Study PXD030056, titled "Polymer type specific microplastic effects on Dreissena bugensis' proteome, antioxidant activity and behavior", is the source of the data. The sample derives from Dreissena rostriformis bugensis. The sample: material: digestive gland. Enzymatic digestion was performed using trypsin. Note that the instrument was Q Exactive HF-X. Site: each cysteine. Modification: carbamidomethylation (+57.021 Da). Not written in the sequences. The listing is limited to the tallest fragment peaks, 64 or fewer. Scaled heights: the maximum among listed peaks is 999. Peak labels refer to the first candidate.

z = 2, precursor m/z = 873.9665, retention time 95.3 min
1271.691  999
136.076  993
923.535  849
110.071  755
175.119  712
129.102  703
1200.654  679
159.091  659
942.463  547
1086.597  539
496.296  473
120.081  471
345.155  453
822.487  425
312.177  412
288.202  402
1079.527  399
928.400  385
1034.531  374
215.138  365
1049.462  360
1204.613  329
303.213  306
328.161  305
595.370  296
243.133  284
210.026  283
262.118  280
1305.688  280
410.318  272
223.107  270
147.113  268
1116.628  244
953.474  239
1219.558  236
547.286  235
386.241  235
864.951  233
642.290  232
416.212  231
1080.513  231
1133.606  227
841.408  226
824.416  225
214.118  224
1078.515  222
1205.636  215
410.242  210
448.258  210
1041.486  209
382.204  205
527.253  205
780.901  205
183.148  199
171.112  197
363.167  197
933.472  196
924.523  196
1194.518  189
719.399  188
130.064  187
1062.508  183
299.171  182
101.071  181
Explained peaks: 101.071 = imm. Q | 110.071 = imm. H | 120.081 = imm. F | 136.076 = imm. Y | 171.112 = int. VA | 175.119 = y1 | 215.138 = int. TI | 262.118 = b3 | 299.171 = int. IAN | 312.177 = y2 | 345.155 = b4-18 | 363.167 = b4 | 496.296 = y4 | 547.286 = b6 | 595.370 = y5 | 822.487 = y7 | 864.951 = prec-18^2 | 923.535 = y8 | 1086.597 = y9 | 1200.654 = y10 | 1271.691 = y11
Assignment: FGGTIANYTQVVALHR
Confidence in the match: secure, 99%
Molecular formula: C79H123N23O22 | Monoisotopic mass: 1745.9213 Da | Precursor mass error: -1.6 ppm | Bond coverage: 11 of 15 | Stretches of unproven order: F1-G3, Q10-V11, A13-L14